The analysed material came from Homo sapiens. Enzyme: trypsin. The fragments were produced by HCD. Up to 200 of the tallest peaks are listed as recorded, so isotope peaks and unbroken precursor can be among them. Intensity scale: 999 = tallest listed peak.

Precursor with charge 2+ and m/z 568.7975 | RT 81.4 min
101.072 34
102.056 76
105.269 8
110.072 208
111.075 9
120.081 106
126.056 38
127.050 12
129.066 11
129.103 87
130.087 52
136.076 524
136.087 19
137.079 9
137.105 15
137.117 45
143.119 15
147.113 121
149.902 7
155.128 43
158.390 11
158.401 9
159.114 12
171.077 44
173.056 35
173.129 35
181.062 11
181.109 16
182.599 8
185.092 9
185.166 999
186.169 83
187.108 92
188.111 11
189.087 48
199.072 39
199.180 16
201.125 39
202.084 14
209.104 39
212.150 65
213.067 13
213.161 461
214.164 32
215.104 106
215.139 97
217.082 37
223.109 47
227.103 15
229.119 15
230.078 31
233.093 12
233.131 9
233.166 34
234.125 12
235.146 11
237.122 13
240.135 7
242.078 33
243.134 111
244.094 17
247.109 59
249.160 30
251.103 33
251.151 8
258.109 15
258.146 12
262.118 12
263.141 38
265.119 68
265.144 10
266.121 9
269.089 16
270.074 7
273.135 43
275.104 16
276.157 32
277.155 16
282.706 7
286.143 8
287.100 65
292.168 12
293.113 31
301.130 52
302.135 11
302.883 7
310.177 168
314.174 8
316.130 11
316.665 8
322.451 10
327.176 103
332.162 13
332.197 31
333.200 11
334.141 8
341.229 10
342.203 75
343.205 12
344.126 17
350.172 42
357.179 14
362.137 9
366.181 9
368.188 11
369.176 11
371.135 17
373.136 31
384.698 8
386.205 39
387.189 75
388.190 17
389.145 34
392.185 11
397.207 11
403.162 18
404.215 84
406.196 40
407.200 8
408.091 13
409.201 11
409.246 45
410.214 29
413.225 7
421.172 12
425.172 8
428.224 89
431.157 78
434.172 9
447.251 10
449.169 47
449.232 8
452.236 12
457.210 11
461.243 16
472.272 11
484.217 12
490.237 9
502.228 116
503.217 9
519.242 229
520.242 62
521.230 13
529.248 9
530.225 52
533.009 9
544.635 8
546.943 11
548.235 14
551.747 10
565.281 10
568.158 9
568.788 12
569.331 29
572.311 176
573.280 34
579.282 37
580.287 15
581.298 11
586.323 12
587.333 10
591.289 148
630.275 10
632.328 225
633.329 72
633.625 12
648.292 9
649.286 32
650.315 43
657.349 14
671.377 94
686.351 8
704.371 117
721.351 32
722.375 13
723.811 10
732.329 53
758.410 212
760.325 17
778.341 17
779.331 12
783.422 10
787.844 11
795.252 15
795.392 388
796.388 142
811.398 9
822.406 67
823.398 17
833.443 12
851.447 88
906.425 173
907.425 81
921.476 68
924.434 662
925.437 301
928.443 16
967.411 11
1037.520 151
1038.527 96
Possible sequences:
* VLEYLN(deam)QEK | 99%
Mods: deamidation on N6 | Elemental formula: C51H81N11O18 | Monoisotopic mass: 1135.5761 Da | Mass error: +3.8 ppm | Backbone bonds with an ion: 8 of 8 | Organism: Homo sapiens | Measured neutral mass: 1135.580 Da | Residues whose order the peaks leave open: none
Fragment assignments:
mz,ion
101.072,imm Q
102.056,imm E
129.103,y1-H2O+
130.087,y1-NH3+
136.076,imm Y
137.079,imm Y iso1
147.113,y1+
185.166,a2+
186.169,a2+ iso1
201.125,internal-LN(deam)-CO
213.161,b2+
214.164,b2+ iso1
215.139,internal-LE-CO
229.119,internal-LN(deam)
243.134,internal-LE
244.094,internal-N(deam)Q
249.160,internal-YL-CO
258.109,internal-QE
258.146,y2-H2O+
265.119,internal-EY-CO
266.121,internal-EY-CO iso1
275.104,internal-EY-H2O
276.157,y2+
277.155,internal-YL
293.113,internal-EY
316.665,y5++
342.203,b3+
343.205,b3+ iso1
357.179,internal-LN(deam)Q
373.136,internal-N(deam)QE
386.205,y3-H2O+
387.189,y3-NH3+
388.190,internal-LEY-H2O
392.185,internal-YLN(deam)
404.215,y3+
406.196,internal-LEY
407.200,internal-LEY iso1
519.242,y4+
520.242,internal-YLN(deam)Q
521.230,internal-EYLN(deam)
632.328,y5+
633.329,y5+ iso1
795.392,y6+
796.388,y6+ iso1
906.425,y7-H2O+
907.425,y7-H2O+ iso1
924.434,y7+
925.437,y7+ iso1
1037.520,y8+
1038.527,y8+ iso1